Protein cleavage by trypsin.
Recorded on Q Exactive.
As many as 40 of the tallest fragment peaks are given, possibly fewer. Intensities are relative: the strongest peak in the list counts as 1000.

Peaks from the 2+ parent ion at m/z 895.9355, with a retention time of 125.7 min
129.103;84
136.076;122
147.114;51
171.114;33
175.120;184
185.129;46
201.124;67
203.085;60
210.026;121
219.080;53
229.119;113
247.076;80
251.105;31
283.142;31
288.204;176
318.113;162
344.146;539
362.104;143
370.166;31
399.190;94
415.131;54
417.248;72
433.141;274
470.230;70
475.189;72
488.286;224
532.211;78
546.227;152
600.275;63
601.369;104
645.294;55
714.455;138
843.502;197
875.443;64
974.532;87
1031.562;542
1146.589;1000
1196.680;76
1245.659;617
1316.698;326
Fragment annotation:
y1: 175.12
y2: 288.20
y3: 417.25
y4: 488.29
y5: 601.37
y6: 714.46
y7: 843.50
y8: 974.53
y9: 1031.56
y10: 1146.59
y11: 1245.66
y12: 1316.70
b2: 229.12
b3: 344.15
b4: 475.19
b5: 546.23
b6: 645.29
a2: 201.12
int(AV): 171.11
int(IA): 185.13
int(MA): 203.09
int(DM-CO): 219.08
int(DM): 247.08
int(DMA): 318.11
int(DDM): 362.10
int(DDMA): 433.14
Proposed sequence: LDDMAVDGMELIAEIR - 99%
Cleavages seen: 14 of 15
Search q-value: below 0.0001
Residues whose order the peaks leave open: L1-D2